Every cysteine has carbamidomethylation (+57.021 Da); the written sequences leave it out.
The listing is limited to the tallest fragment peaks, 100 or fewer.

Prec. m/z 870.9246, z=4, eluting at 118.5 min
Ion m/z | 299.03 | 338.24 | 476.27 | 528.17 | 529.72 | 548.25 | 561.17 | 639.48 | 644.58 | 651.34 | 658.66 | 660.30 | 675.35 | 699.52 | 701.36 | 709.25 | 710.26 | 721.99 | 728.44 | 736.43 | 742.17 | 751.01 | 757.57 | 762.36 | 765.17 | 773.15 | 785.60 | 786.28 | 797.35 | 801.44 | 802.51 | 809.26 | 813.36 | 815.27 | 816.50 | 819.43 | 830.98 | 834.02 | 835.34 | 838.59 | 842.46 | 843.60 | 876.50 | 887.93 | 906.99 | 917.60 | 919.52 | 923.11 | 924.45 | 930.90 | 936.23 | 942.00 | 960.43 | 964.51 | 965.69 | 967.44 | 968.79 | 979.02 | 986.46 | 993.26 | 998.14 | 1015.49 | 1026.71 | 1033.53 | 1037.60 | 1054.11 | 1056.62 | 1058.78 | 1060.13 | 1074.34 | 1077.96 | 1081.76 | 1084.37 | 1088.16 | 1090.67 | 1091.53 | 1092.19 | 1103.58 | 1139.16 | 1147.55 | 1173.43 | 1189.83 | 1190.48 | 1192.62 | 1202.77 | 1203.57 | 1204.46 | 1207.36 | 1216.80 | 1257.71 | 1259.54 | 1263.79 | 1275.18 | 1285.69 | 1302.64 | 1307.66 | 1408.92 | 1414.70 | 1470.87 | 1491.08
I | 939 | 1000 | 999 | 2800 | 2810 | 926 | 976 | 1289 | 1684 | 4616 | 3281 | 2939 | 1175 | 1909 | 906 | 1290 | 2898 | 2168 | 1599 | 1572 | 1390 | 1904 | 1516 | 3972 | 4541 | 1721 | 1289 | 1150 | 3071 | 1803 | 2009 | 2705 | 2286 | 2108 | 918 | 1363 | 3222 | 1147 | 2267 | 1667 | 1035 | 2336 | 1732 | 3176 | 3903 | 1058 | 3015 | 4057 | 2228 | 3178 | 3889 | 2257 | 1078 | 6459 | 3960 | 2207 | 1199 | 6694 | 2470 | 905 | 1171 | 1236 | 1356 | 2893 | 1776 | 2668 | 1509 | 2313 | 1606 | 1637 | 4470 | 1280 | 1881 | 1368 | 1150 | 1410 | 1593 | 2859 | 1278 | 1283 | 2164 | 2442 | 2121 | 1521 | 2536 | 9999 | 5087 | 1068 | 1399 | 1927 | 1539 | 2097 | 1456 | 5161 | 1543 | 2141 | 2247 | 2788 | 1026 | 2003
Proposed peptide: SFAAGIQALGGTNINDAMLM(ox)AVQLLDSSNQEER [65%] / SFAAGIQALGGTNINDAM(ox)LMAVQLLDSSNQEER [25%]
Positional isomers that this scan does not fully resolve.
From protein: Inter-alpha-trypsin inhibitor heavy chain H4 (ITIH4, Q14624)
Protein's organism: Homo sapiens
Observed mass: 3479.669 Da
Labelled peaks (best match):
964.51	y8
762.36	y6
965.69	y8 M+1
1033.53	y18^2
1202.77	b24^2
1190.48	y10
801.44	b17^2
728.44	b8-18
1259.54	b25^2
1056.62	b12-18
675.35	y5 or b7
1090.67	y19^2
561.17	y4

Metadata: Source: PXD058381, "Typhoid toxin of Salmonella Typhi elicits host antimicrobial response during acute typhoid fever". The sample analysed here came from Homo sapiens. Conditions of this sample: material: blood plasma, immunodepleted of 14 abundant proteins. The protease here was trypsin. Spectra were acquired by CID fragmentation; the instrument was LTQ Orbitrap Elite. Fragment tolerance: 0.5 m/z.